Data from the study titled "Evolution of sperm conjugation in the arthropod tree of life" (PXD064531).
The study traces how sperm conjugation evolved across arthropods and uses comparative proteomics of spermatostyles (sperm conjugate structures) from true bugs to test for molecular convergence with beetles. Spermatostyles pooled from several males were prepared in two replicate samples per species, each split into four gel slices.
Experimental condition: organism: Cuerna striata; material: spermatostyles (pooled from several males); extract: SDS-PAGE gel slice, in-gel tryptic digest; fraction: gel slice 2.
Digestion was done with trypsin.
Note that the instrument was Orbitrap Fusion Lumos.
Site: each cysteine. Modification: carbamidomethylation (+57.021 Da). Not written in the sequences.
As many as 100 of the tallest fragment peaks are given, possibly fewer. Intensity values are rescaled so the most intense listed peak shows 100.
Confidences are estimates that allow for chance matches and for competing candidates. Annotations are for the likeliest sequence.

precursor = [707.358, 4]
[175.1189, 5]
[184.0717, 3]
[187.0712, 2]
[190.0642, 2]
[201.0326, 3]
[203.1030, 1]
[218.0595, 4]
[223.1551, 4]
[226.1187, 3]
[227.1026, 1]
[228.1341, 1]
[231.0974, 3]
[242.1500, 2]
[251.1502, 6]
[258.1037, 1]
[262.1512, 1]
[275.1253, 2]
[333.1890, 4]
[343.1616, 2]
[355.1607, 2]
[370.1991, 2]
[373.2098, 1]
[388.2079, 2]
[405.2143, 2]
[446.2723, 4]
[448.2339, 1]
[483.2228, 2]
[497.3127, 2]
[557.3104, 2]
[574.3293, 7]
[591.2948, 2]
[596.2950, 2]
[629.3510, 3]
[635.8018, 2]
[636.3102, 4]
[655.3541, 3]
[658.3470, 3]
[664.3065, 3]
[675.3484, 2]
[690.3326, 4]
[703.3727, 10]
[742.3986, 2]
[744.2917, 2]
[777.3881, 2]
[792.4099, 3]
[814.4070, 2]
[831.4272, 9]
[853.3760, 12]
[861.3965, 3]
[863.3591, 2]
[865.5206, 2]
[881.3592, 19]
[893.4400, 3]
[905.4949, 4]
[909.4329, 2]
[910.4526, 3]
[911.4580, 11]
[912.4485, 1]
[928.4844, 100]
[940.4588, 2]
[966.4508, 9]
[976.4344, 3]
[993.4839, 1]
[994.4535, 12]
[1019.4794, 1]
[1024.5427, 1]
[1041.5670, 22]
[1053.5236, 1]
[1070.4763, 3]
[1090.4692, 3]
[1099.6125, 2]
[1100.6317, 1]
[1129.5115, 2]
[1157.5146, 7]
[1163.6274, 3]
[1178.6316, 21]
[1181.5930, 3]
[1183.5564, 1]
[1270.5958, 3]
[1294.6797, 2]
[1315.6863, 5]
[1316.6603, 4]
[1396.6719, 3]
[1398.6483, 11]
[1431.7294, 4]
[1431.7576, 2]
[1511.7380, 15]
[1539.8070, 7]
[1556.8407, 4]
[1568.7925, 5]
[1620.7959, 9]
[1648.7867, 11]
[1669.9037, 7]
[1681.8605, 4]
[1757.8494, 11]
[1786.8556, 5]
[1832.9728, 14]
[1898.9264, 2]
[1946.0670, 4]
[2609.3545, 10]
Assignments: 175.1189 (y1 +R), 262.1512 (y2 +S), 333.1890 (y3 +A), 446.2723 (y4 +L), 574.3293 (y5 +Q), 703.3727 (y6 +E), 831.4272 (y7 +Q), 928.4844 (y8 +P), 1041.5670 (y9 +L), 1178.6316 (y10 +H), 1315.6863 (y11 +H), 658.3470 (y11^2), 1556.8407 (y13 +QL), 1669.9037 (y14 +L), 557.3104 (y14^3), 1832.9728 (y15 +Y), 1946.0670 (y16 +L), 1163.6274 (y19^2 +KDH), 2609.3545 (y22 +GPE), 218.0595 (b2 +GC), 744.2917 (b7), 881.3592 (b8 +H), 994.4535 (b9 +L), 1157.5146 (b10 +Y), 1270.5958 (b11 +L), 635.8018 (b11^2), 1398.6483 (b12 +Q), 1511.7380 (b13 +L), 1648.7867 (b14 +H), 893.4400 (b15^2 +H), 1898.9264 (b16 +L), 814.4070 (y7-NH3), 911.4580 (y8-NH3), 1024.5427 (y9-NH3), 1539.8070 (y13-NH3), 863.3591 (b8-H2O), 976.4344 (b9-H2O), 1053.5236 (b18-H2O^2), 190.0642 (a2), 966.4508 (a9), 1129.5115 (a10), 1620.7959 (a14), 223.1551 (HL-CO internal), 226.1187 (PQ internal), 227.1026 (PE internal), 242.1500 (LQ internal), 251.1502 (HL internal), 275.1253 (HH internal), 355.1607 (PQE internal), 388.2079 (LHH internal), 405.2143 (YLQ internal), 483.2228 (PQEQ internal)
Proposed sequence: GCGPEKDHLYLQLHHLPQEQLASR (confident, 99%)
Modified residues: only the fixed ones
Chemical formula: C123H192N38O37S
Calculated monoisotopic mass: 2825.4031 Da
Matched intensity: 74%
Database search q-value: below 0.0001
Precursor neutral mass: 2825.403 Da
Order taken from the database: G1-C2, G3-E5, K6-D7
Looks chimeric with: DAVGIGAVDCANDGNNQLCR, 3+, precursor 706.98. Ions: 187.0712 (b2), 343.1616 (b4), 448.2339 (y3), 690.3326 (y5), 861.3965 (y7), 1090.4692 (y9)